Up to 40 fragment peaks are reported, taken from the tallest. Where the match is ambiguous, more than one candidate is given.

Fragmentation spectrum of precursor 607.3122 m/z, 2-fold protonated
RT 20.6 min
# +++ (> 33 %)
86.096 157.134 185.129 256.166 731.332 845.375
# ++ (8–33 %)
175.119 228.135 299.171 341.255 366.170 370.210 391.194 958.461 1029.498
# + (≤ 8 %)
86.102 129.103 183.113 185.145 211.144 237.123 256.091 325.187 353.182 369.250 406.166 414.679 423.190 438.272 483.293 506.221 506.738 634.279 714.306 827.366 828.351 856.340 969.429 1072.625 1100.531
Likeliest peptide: LAAINPQDSER (confidence 99%)
Modified residues: none; Molecular formula: C50H84N16O19; Monoisotopic mass: 1212.6099 Da; Precursor error: -0.0 ppm; Intensity explained: 92%; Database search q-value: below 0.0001; Organism: Photorhabdus laumondii; Stretches of unproven order: S9-E10
Identified fragments: 731.332 -> y6, 845.375 -> y7, 185.129 -> b2, 256.166 -> b3, 157.134 -> a2, 86.096 -> imm L/I, 1029.498 -> y9, 958.461 -> y8, 366.170 -> y6 2+, 341.255 -> a4, 391.194 -> y3, 299.171 -> int AIN, 370.210 -> int AAIN, 228.135 -> int IN, 175.119 -> y1, 423.190 -> y7 2+, 828.351 -> y7-NH3, 1100.531 -> y10, 325.187 -> int INP, 506.221 -> y4, 369.250 -> b4, 634.279 -> y5, 714.306 -> y6-NH3, 483.293 -> b5, 827.366 -> y7-H2O, 414.679 -> y7-NH3 2+, 506.738 -> y9-NH3 2+

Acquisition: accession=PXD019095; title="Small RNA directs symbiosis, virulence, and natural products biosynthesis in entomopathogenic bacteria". The analysed material came from Photorhabdus laumondii. The enzyme used for digestion was trypsin. Note that the instrument was Q Exactive.